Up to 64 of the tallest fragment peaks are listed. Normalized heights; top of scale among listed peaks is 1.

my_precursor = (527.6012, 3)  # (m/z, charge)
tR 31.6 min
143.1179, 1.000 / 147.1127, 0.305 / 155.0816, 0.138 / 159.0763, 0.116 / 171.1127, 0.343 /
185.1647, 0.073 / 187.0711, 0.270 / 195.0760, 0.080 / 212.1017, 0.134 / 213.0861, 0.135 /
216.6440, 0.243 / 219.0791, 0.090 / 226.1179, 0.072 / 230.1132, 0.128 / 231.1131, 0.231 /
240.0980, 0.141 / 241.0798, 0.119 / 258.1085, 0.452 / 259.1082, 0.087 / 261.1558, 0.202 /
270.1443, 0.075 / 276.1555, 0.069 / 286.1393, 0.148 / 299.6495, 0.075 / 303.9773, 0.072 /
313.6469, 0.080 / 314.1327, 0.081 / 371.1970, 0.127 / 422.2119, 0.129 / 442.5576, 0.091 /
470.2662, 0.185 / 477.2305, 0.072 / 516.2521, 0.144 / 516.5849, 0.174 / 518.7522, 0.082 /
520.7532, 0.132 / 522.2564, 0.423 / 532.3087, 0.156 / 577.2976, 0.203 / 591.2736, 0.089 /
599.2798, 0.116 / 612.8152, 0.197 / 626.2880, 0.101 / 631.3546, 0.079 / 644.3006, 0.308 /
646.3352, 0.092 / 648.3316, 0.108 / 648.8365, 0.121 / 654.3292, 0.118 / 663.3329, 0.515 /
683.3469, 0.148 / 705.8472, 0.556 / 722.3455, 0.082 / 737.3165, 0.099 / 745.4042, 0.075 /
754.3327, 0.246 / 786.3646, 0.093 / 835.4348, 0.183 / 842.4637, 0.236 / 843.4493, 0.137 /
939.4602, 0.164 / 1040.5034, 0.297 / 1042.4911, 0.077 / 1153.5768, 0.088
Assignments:
143.12	a2
147.11	y1
171.11	b2
230.11	y4-H2O²⁺
258.11	int(DAA)
261.16	y2
286.14	b3
477.23	y4
520.75	y8²⁺
577.30	y9²⁺
591.27	y5
612.82	y10²⁺
648.33	y11²⁺
648.84	y11²⁺ M+1
705.85	y12²⁺
737.32	y6-NH3
754.33	y6
939.46	y7
1040.50	y8
1153.58	y9
Candidate: AVDAALTK[Carbamidomethyl]YNSENK (confidence 0.90)
Modifications: carbamidomethylation on K8
Formula: C67H109N19O25
Calculated monoisotopic mass: 1579.7842 Da
Matched intensity: 44%

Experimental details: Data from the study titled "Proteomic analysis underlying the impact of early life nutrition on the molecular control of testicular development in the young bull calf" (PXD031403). Organism of origin: Bos taurus. Experimental condition: material: testes parenchyma. Peptides were produced with trypsin as the protease. The instrument in this experiment was Q Exactive; ions were fragmented by HCD.